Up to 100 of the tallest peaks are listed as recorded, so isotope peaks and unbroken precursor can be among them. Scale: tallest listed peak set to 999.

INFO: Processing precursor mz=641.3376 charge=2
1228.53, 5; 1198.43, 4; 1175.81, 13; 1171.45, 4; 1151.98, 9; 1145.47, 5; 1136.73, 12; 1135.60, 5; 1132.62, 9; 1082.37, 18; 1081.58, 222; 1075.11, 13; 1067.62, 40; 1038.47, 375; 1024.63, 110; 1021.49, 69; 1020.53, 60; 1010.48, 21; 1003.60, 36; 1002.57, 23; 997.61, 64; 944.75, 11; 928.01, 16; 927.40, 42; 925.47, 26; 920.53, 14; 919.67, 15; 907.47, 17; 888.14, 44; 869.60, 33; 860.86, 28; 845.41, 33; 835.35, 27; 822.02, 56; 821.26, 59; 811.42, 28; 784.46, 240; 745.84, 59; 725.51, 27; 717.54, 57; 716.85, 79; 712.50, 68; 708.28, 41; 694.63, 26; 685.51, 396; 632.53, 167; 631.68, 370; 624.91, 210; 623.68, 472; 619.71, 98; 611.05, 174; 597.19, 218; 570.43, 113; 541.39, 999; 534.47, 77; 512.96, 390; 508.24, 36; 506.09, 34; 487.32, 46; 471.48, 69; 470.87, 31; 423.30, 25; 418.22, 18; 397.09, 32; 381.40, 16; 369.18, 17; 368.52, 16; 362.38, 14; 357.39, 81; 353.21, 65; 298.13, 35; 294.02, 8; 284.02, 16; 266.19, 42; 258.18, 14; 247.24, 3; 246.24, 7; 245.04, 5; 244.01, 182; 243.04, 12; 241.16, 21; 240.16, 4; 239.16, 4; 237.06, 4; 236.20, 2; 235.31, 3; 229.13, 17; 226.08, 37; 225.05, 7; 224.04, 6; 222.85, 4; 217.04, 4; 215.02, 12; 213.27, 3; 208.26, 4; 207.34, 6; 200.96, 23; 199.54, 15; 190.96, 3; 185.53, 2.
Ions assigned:
244.01,y(2)
357.39,y(3)
471.48,y(4)
570.43,y(5)
685.51,y(6)
784.46,y(7)
1024.63,y(9)
512.96,y(9)²⁺
1081.58,y(10)
541.39,y(10)²⁺
200.96,b(2)
597.19,b(6)
712.50,b(7)
811.42,b(8)
925.47,b(9)
1038.47,b(10)
1020.53,b(10)-H2O
1021.49,b(10)-NH3
Possible peptides:
#1 GE(me)GPE(me)VDVNLPK, probability 90%
Calculated monoisotopic mass: 1280.6612 Da
Error: -0.5 ppm
Intensity explained: 54%
Cleavages seen: 8 of 11
From protein: Neuroblast differentiation-associated protein AHNAK (AHNAK, Q09666)
Protein's organism: Homo sapiens
Measured neutral mass: 1280.661 Da

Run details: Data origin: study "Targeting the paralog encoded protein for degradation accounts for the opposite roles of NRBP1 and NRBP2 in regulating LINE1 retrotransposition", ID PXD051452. The sample material stems from Homo sapiens. Sample details: strain: MCF-7; material: cells; extract: immunoprecipitate, in-gel trypsin digest. The enzyme used for digestion was trypsin. Fragment masses are of low resolution, good to about 0.5 m/z.